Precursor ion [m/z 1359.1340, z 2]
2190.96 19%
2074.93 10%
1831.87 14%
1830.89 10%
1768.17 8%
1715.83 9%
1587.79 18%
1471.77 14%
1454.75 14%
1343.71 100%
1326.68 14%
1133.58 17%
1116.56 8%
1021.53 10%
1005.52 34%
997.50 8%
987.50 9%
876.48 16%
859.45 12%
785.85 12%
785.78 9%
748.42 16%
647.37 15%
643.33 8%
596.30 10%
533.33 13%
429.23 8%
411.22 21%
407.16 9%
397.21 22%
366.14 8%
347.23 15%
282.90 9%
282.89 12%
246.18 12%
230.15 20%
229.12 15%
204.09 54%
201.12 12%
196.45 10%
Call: LDLSVDDEDEDQPLQEQTNSVTKV - 0.99
Modified residues: none
Monoisotopic mass: 2716.2563 Da
Bonds covered: 14 of 23
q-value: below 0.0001
Source protein: Myosin tail domain-containing protein (LOC115593208, A0A671VLB5)
Position in protein: 1072-1095
Organism: Sparus aurata
Precursor neutral mass: 2716.253 Da
Residues the ladder does not order: L1-D2, L3-S4, V5-D6, D7-D9, E10-D11, P13-L14, S20-V21, K23-V24
What each peak is: 246.18 y2 +KV; 347.23 y3 +T; 533.33 y5 +SV; 647.37 y6 +N; 748.42 y7 +T; 876.48 y8 +Q; 1005.52 y9 +E; 1133.58 y10 +Q; 1343.71 y12 +PL; 1471.77 y13 +Q; 1715.83 y15 +ED; 2074.93 y18 +DED; 229.12 b2 +LD; 429.23 b4 +LS; 643.33 b6 +VD; 859.45 y8-NH3; 987.50 y9-H2O; 1116.56 y10-NH3; 1326.68 y12-NH3; 1454.75 y13-NH3; 411.22 b4-H2O; 201.12 a2; 230.15 internal TK; 596.30 internal PLQEQ

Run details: Source species: Sparus aurata. Sample conditions: material: skin mucus; treatment: hypoxia. The peptides come from proteins digested with trypsin. Mass spectrometer: Q Exactive.